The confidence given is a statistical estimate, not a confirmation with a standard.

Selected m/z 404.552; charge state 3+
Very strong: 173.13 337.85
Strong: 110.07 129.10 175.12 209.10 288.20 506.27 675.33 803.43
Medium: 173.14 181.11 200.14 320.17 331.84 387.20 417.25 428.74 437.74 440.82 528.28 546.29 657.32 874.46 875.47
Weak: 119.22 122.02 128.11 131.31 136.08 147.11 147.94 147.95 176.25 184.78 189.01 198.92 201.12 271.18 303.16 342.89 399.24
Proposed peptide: SLHAKEEELR
ID confidence: 99%
Modified residues: none
Molecular formula: C51H86N16O18
Intensity explained: 83%
Neutral mass: 1210.634 Da
Stretches of unproven order: S1-L2
Ion assignments: y1 (175.12); y2 (288.20); y3 (417.25); y4 (546.29); y5 (675.33); y6 (803.43); y7 (874.46); y7++ (437.74); y8++ (506.27); y8+++ (337.85); b2 (201.12); y2-NH3 (271.18); y3-H2O (399.24); y4-H2O (528.28); y5-H2O (657.32); b3-H2O (320.17); a2 (173.13); internal-HA-CO (181.11); internal-AK (200.14); internal-HA (209.10); H immonium (110.07)

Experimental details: Biological source: Homo sapiens. Precursors were fragmented using HCD.